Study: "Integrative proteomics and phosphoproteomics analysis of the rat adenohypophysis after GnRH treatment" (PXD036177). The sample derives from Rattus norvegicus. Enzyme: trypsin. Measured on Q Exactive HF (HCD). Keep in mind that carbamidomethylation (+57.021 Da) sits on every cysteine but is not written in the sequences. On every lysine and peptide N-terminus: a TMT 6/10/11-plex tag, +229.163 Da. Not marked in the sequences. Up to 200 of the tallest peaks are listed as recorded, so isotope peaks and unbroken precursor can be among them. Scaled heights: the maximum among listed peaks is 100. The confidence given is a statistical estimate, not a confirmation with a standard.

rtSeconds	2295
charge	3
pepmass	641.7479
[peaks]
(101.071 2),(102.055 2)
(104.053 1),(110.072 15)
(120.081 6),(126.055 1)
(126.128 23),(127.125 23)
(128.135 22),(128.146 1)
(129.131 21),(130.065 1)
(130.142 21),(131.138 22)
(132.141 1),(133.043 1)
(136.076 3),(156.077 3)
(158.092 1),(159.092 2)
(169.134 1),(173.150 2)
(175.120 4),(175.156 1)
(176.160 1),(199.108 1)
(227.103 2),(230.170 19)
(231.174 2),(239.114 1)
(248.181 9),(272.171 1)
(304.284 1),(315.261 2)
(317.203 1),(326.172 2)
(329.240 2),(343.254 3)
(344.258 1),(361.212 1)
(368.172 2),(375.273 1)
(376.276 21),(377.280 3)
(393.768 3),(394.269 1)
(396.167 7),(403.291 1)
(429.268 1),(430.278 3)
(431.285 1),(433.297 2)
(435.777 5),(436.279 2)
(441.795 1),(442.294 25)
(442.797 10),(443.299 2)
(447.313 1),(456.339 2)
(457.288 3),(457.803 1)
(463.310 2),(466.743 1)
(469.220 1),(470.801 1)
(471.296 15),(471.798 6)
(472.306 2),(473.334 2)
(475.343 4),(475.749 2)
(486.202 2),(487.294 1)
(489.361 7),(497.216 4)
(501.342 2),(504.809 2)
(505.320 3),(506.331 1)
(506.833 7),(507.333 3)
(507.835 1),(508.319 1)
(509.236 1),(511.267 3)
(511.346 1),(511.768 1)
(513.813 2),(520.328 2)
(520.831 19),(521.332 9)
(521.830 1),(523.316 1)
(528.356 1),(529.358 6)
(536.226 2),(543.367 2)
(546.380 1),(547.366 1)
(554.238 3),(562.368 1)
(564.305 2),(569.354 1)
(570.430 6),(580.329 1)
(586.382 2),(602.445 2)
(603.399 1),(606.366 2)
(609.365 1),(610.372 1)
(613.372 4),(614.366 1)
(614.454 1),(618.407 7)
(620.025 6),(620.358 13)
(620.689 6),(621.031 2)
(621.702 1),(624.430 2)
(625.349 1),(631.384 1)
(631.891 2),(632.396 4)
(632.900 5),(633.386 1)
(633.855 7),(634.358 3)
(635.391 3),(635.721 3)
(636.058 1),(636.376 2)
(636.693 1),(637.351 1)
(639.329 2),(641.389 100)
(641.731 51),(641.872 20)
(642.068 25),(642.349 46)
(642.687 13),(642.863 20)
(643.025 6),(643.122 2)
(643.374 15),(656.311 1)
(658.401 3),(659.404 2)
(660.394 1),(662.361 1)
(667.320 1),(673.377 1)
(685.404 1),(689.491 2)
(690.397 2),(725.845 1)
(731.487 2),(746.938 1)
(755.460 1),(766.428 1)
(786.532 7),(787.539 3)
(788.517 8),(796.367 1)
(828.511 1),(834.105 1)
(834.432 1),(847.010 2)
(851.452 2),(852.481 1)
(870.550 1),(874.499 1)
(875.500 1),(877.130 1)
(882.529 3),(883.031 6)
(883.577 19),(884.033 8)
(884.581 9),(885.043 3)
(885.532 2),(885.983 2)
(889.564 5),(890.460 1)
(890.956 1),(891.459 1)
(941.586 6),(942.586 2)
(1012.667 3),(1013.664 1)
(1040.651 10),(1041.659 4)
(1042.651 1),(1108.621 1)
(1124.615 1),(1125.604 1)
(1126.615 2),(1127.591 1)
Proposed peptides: {"KGPEAVPPSLLK": 0.99}
Elemental formula: C81[13C]12H158N17[15N]3O22; Backbone bonds with an ion: 7 of 11; Source protein: Focadhesin (Focad, F1LU27); Location: 1374-1385
Identified fragments: imm. E = 102.055, reporter ion = 126.128, reporter ion = 127.125, reporter ion = 128.135, reporter ion = 129.131, reporter ion = 130.142, reporter ion = 131.138, reporter ion M+1 = 132.141, tag ion = 230.170, tag ion M+1 = 231.174, y1+ = 376.276, y1+ M+1 = 377.280, y5++ = 393.768, y5++ M+1 = 394.269, b4++ = 435.777, b4++ M+1 = 436.279, y6++ = 442.294, y6++ M+1 = 442.797, y6++ M+2 = 443.299, b5++ = 471.296, b5++ M+1 = 471.798, y2+ = 489.361, b6++ = 520.831, b6++ M+1 = 521.332, b6++ M+2 = 521.830, b7++ = 569.354, y3+ = 602.445, b8-NH3++ = 609.365, y10-H2O++ = 631.384, y10-H2O++ M+1 = 631.891, y11-NH3++ = 660.394, y5+ = 786.532, y5+ M+1 = 787.539, b4+ = 870.550, y6+ = 883.577, y6+ M+1 = 884.581, b5+ = 941.586, b5+ M+1 = 942.586, b6+ = 1040.651, b6+ M+1 = 1041.659